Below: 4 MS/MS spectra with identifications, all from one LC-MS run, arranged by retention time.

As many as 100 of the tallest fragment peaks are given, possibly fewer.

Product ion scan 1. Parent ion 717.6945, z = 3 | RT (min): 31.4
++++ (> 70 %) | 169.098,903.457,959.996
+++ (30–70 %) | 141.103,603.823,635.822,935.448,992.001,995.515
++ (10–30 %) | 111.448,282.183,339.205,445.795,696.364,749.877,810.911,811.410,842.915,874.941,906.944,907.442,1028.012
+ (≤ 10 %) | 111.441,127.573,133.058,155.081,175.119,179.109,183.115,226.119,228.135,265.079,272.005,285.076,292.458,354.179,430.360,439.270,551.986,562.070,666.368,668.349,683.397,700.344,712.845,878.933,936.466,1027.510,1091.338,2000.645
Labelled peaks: 175.119 is y1 | 683.397 is y6 | 635.822 is y13^2 | 700.344 is y14^2 | 749.877 is y15^2 | 842.915 is y17^2 | 906.944 is y19^2 | 935.448 is y20^2 | 992.001 is y21^2 | 1027.510 is y22^2 | 169.098 is b2 | 282.183 is b3 | 339.205 is b4 | 666.368 is y6-NH3 | 603.823 is y13-CH4SO^2 | 668.349 is y14-CH4SO^2 | 810.911 is y17-CH4SO^2 | 874.941 is y19-CH4SO^2 | 903.457 is y20-CH4SO^2 | 959.996 is y21-CH4SO^2 | 995.515 is y22-CH4SO^2 | 141.103 is a2 | 696.364 is precursor-CH4SO^3 | 155.081 is int(PG) | 228.135 is int(LGG) | 811.410 is y17-CH4SO^2 isotope | 1028.012 is y22^2 isotope
First choice: PALGGAGEVEPGGM(+15.99)AASPTGRPR (highly likely)
Modifications: oxidation on M14 | Mass error: +3.6 ppm

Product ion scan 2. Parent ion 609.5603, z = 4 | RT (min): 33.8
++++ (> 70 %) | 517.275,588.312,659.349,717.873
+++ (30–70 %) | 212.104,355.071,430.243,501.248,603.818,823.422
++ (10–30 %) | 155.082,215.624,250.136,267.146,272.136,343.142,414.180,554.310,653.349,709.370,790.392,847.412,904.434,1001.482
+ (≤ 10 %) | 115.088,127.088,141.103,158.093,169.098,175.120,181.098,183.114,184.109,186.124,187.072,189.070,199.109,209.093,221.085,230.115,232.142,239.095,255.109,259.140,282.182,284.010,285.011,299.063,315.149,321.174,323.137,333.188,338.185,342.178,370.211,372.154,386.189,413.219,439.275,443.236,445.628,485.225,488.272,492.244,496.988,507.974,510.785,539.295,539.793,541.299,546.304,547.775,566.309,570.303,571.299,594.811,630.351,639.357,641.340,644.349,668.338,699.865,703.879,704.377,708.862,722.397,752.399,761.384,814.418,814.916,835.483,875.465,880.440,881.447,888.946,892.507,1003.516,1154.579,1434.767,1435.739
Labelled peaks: 175.120 is y1 | 232.142 is y2 | 333.188 is y3 | 430.243 is y4 | 215.624 is y4^2 | 517.275 is y5 | 259.140 is y5^2 | 588.312 is y6 | 659.349 is y7 | 790.392 is y8 | 847.412 is y9 | 904.434 is y10 | 1001.482 is y11 | 501.248 is y11^2 | 272.136 is b2 | 554.310 is b5 | 722.397 is b7 | 835.483 is b8 | 892.507 is b9 | 510.785 is b11^2 | 539.295 is b12^2 | 603.818 is b13^2 | 653.349 is b14^2 | 717.873 is b15^2 | 823.422 is b18^2 | 888.946 is b19^2 | 158.093 is y1-NH3 | 413.219 is y4-NH3 | 250.136 is y5-H2O^2 | 570.303 is y6-H2O | 641.340 is y7-H2O | 321.174 is y7-H2O^2 | 492.244 is y11-H2O^2 | 255.109 is b2-NH3 | 594.811 is b13-H2O^2 | 644.349 is b14-H2O^2 | 708.862 is b15-H2O^2 | 814.418 is b18-H2O^2 | 814.916 is b18-NH3^2 | 127.088 is int(GP-CO) | 141.103 is int(PA-CO) | 155.082 is int(GP) | 169.098 is int(PA) | 181.098 is int(PT-H2O) | 187.072 is int(GE) | 189.070 is int(GM) | 199.109 is int(PT) | 212.104 is int(PGG) | 230.115 is int(AAS) | 282.182 is int(PAL) | 343.142 is int(PGGM) | 414.180 is int(PGGMA) | 539.793 is b12^2 isotope | 709.370 is b15-H2O^2 isotope
First choice: DRGPKPALGGAGEVEPGGMAASPTGR (almost certain)
Modifications: none | Mass error: +4.0 ppm

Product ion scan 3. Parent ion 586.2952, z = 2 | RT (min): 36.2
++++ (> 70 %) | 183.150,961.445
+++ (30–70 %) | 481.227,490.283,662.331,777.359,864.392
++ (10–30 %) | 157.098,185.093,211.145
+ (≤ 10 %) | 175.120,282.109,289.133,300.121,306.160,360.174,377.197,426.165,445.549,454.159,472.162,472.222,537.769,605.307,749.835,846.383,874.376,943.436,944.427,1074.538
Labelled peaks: 175.120 is y1 | 306.160 is y2 | 377.197 is y3 | 490.283 is y4 | 605.307 is y5 | 662.331 is y6 | 777.359 is y7 | 864.392 is y8 | 961.445 is y9 | 481.227 is y9^2 | 1074.538 is y10 | 537.769 is y10^2 | 211.145 is b2 | 289.133 is y2-NH3 | 360.174 is y3-NH3 | 846.383 is y8-H2O | 943.436 is y9-H2O | 944.427 is y9-NH3 | 472.222 is y9-H2O^2 | 183.150 is a2 | 157.098 is int(PS-CO) | 185.093 is int(PS) | 282.109 is int(PSD-H2O) | 300.121 is int(PSD)
First choice: PLPSDGDIAMR (almost certain)
Modifications: none | Mass error: +4.7 ppm

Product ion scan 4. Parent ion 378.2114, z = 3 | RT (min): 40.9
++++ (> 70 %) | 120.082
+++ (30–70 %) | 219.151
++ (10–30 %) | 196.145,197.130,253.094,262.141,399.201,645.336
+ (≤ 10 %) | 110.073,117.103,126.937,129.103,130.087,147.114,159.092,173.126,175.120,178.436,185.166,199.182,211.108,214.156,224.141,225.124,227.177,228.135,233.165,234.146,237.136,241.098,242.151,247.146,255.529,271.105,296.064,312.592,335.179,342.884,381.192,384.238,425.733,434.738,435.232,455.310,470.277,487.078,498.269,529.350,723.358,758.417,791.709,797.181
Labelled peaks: 147.114 is y1 | 262.141 is y2 | 399.201 is y3 | 498.269 is y4 | 645.336 is y5 | 758.417 is y6 | 247.146 is b2 | 129.103 is y1-H2O | 130.087 is y1-NH3 | 381.192 is y3-H2O | 434.738 is y7-H2O^2 | 435.232 is y7-NH3^2 | 470.277 is b4-H2O | 219.151 is a2 | 214.156 is int(QL-CO) | 228.135 is int(VQ) | 237.136 is int(VH) | 242.151 is int(QL) | 253.094 is int(HD) | 110.073 is imm(H) | 120.082 is imm(F)
First choice: FVQLFVHDK (almost certain)
Modifications: none | Mass error: +4.1 ppm

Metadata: organism=Homo sapiens. Protease: trypsin. Fragmentation method: HCD.